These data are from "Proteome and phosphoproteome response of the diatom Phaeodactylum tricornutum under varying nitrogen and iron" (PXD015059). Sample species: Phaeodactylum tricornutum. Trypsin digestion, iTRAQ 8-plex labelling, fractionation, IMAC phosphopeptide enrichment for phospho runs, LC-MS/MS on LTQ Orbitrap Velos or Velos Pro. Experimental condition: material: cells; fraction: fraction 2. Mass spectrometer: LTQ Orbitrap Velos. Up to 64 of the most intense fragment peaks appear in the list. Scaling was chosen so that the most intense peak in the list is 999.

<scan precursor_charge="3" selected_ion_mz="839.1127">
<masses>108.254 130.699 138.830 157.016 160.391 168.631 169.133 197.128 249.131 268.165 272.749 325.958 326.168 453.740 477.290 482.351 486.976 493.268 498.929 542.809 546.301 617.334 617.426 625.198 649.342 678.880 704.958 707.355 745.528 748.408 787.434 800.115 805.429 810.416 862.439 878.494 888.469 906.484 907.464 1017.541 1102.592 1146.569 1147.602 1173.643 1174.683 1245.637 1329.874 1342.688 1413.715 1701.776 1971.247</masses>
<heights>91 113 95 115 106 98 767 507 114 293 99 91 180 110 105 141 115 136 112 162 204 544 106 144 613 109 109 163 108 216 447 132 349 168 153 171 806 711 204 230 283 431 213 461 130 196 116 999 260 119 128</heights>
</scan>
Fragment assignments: 169.133: int. PV-CO, 197.128: int. PV, 268.165: int. PVA, 326.168: int. PVE, 477.290: b2, 546.301: y6, 617.334: y7, 649.342: b4, 707.355: y15²⁺, 748.408: b5, 787.434: y9, 805.429: b6, 878.494: a7, 888.469: y10, 906.484: b7, 1017.541: y11, 1102.592: b9, 1146.569: y12, 1173.643: b10, 1245.637: y13, 1342.688: y14, 1413.715: y15
ID: (+304.21)-TAGDVGTPVAPVEETGLAGSGGRL - high, 99%
Chemical formula: C100[13C]7H179N30[15N]O38
Precursor neutral mass: 2514.316 Da